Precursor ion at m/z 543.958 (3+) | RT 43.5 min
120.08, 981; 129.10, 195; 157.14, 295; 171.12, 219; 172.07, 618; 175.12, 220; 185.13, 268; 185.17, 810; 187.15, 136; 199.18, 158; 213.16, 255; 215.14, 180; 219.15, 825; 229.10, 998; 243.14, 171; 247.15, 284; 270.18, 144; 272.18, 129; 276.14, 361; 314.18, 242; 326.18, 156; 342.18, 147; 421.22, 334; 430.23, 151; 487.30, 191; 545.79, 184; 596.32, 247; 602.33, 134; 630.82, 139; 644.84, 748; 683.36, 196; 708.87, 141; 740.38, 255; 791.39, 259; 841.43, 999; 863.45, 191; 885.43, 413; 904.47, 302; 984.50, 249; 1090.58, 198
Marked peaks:
175.12 y1 +R
272.18 y2 +P
487.30 y4 +SK
602.33 y5 +D
863.45 y7 +NF
1090.58 y10 +GGL
545.79 y10^2
596.32 y11^2 +T
644.84 y12^2 +P
172.07 b2 +NG
229.10 b3 +G
342.18 b4 +L
171.12 int. GL
120.08 imm. F
Leading candidate: NGGLPTGGLNFDSKPR
P(correct): 0.99
Modified residues: none
Elemental formula: C70H112N22O23
Calculated mass: 1628.8271 Da
Share of listed intensity explained: 40%
Bond coverage: 10 of 15
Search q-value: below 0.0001
Source protein: Xylose isomerase (xylA, A0AB35FZT3)
Position in protein: 330-345
Species: Leuconostoc gelidum
Precursor neutral mass: 1628.852 Da
Residues the ladder does not order: N1-G2, G7-L9, N10-F11, S13-K14

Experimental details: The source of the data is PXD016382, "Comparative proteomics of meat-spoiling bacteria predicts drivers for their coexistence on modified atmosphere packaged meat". Sample details: material: bacterial cells; medium: meat simulation medium; time: exponential growth phase. Cleaved with trypsin. The instrument was Q Exactive HF-X, and the fragmentation method was HCD.